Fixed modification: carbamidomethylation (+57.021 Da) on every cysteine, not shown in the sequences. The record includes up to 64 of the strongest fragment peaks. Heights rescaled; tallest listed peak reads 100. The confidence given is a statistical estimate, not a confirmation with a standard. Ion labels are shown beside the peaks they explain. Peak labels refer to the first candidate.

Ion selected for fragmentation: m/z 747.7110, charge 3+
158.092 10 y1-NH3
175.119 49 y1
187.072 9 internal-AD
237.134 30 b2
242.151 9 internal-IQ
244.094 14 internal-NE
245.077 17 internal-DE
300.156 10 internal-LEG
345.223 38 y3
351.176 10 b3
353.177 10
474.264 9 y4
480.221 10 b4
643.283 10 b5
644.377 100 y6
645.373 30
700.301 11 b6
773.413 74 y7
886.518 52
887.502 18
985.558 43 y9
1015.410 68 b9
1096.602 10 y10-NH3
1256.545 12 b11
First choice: VHNEYGADEIQVLEGLEAVR - 0.99
Modified residues: none | Matched intensity: 83% | Cleavages seen: 12 of 19 | Precursor neutral mass: 2240.111 Da | Stretches of unproven order: V1-H2, A7-E9, I10-Q11, V12-L13, G15-L16, A18-V19

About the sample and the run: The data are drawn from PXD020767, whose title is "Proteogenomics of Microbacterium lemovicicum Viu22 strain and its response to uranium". Sample source (organism): Microbacterium sp. LEw-1055. The sample: strain: Viu22. The peptides come from proteins digested with trypsin. The mass spectrometer was Q Exactive HF.